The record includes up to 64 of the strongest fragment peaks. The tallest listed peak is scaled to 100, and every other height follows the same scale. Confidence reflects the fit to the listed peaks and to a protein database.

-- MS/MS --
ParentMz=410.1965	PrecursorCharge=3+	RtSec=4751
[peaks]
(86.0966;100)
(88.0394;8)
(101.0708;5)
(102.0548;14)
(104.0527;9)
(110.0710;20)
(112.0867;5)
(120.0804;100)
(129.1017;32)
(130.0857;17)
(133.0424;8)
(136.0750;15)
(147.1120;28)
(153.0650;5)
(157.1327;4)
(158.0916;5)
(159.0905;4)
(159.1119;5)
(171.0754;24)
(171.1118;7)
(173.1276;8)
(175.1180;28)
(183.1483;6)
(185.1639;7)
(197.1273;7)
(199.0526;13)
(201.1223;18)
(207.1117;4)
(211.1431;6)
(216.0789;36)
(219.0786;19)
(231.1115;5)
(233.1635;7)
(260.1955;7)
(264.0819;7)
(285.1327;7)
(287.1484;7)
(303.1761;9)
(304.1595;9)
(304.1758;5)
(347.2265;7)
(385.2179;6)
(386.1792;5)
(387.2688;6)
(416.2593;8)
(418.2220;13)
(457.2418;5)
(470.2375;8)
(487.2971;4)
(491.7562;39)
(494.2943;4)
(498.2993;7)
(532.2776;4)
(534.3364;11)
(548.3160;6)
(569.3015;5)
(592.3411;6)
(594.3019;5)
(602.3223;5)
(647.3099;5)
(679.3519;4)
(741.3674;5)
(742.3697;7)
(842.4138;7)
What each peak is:
* 88.0394 = a1
* 102.0548 = imm E
* 104.0527 = imm M
* 112.0867 = imm R-NH3
* 120.0804 = imm F
* 158.0916 = y1-NH3
* 175.1180 = y1
* 219.0786 = a2
* 304.1595 = y2
* 385.2179 = internal RVE
* 418.2220 = y6++
* 491.7562 = y7++
Likeliest peptide: DMFFRVEER
Confidence in the match: 0.99
Lower-ranked matches: -
Modified residues: none; Formula: C54H81N15O16S; Monoisotopic mass: 1227.5706 Da; Precursor mass error: -2.4 ppm; Share of listed intensity explained: 31%; Cleavages seen: 4 of 8; Protein match: Hypoxia up-regulated protein 1 (HYOU1, A0A671VD86); Position in protein: 791-799; Taxon: Sparus aurata; Observed mass: 1227.568 Da; Order taken from the database: D1-M2, F4-E7

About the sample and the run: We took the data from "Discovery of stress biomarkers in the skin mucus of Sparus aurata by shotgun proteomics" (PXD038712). Sample: Sparus aurata. Sample conditions: material: skin mucus; treatment: hypoxia. Protease used: trypsin. Instrument used: Q Exactive.